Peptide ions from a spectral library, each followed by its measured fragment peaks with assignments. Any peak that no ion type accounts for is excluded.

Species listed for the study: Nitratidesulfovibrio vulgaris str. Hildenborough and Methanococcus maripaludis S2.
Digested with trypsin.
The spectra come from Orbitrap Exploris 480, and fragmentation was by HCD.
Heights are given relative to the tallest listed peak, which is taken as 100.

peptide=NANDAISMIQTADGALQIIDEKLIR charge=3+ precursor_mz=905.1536
-----
104.054 = 10 "imm(M)";
158.093 = 44 "a2";
175.120 = 22 "y1";
186.088 = 41 "b2";
219.081 = 11 "SM internal";
230.078 = 15 "ND internal";
242.151 = 16 "IQ internal";
300.133 = 11 "b3";
301.116 = 36 "AND internal";
332.165 = 10 "ISM internal";
372.154 = 11 "ANDA internal";
398.127 = 17 "b4-NH3";
401.292 = 15 "y3";
415.159 = 35 "b4";
469.170 = 40 "b5-NH3";
486.194 = 49 "b5";
529.385 = 11 "y4";
582.253 = 18 "b6-NH3";
599.277 = 17 "b6";
658.430 = 31 "y5";
742.438 = 9 "y13²⁺";
773.457 = 32 "y6";
777.950 = 12 "y14²⁺";
828.479 = 28 "y15²⁺";
883.497 = 14 "y16-H2O²⁺";
883.991 = 32 "y16-NH3²⁺";
886.545 = 50 "y7";
892.508 = 41 "y16²⁺";
949.039 = 38 "y17²⁺";
999.622 = 42 "y8";
1014.573 = 23 "y18²⁺";
1049.081 = 14 "y19-H2O²⁺";
1058.087 = 100 "y19²⁺";
1106.121 = 10 "y20-NH3²⁺";
1114.632 = 33 "y20²⁺";
1127.684 = 38 "y9";
1150.158 = 14 "y21²⁺";
1207.659 = 12 "y22²⁺";
1240.768 = 33 "y10";
1264.688 = 13 "y23²⁺";
1311.804 = 10 "y11";
1368.828 = 42 "y12";
1483.853 = 28 "y13";
1554.915 = 22 "y14";
1655.931 = 22 "y15"
-----
Certainty: almost certain, 99%

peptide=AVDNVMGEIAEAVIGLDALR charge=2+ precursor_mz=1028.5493
-----
143.118 = 11 "a2";
171.114 = 11 "b2";
175.120 = 9 "y1";
186.125 = 4 "NV-CO internal";
214.120 = 4 "NV internal";
230.078 = 14 "DN internal";
286.140 = 8 "b3";
288.204 = 3 "y2";
318.113 = 4 "MGE internal";
329.147 = 24 "VDN internal";
359.241 = 24 "y3";
372.191 = 5 "a4";
383.155 = 10 "b4-NH3";
400.184 = 46 "b4";
428.215 = 5 "VDNV internal";
460.186 = 4 "DNVM internal";
471.259 = 26 "a5";
474.270 = 16 "y4";
482.227 = 24 "b5-NH3";
499.253 = 58 "b5";
587.356 = 7 "y5";
602.300 = 4 "a6";
613.266 = 12 "b6-NH3";
630.297 = 10 "b6";
644.376 = 60 "y6";
670.286 = 7 "b7-NH3";
687.317 = 4 "b7";
757.460 = 43 "y7";
799.333 = 14 "b8-NH3";
816.359 = 18 "b8";
856.529 = 28 "y8";
912.423 = 5 "b9-NH3";
927.567 = 39 "y9";
1000.485 = 4 "b10";
1056.609 = 44 "y10";
1127.647 = 100 "y11";
1200.566 = 5 "b12";
1240.732 = 56 "y12";
1369.777 = 16 "y13";
1426.800 = 81 "y14";
1557.838 = 67 "y15";
1656.908 = 5 "y16"
-----
Certainty: almost certain, 99%

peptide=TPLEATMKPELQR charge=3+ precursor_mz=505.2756
-----
101.108 = 4 "imm(K)";
104.053 = 8 "imm(M)";
171.113 = 18 "a2";
175.119 = 8 "y1";
183.150 = 17 "PL-CO internal";
199.108 = 15 "b2";
211.145 = 10 "PL internal";
215.141 = 5 "LE-CO internal";
227.103 = 6 "PE internal";
243.135 = 6 "LE internal";
260.144 = 5 "MK internal";
294.183 = 3 "b3-H2O";
302.136 = 5 "EAT internal";
312.193 = 6 "b3";
321.683 = 25 "y5²⁺";
340.188 = 9 "PLE internal";
385.730 = 5 "y6²⁺";
411.226 = 5 "PLEA internal";
416.264 = 11 "y3";
441.236 = 5 "b4";
471.592 = 33 "y12³⁺";
494.260 = 6 "b5-H2O";
501.775 = 8 "y8²⁺";
512.275 = 7 "b5";
537.295 = 22 "y9²⁺";
545.308 = 10 "y4";
592.813 = 12 "y10-H2O²⁺";
595.312 = 6 "b6-H2O";
601.815 = 33 "y10²⁺";
613.321 = 4 "b6";
642.360 = 100 "y5";
649.359 = 4 "y11-H2O²⁺";
658.358 = 37 "y11²⁺";
706.887 = 11 "y12²⁺";
770.456 = 14 "y6";
901.493 = 8 "y7";
1002.551 = 5 "y8";
1073.577 = 6 "y9"
-----
Certainty: almost certain, 99%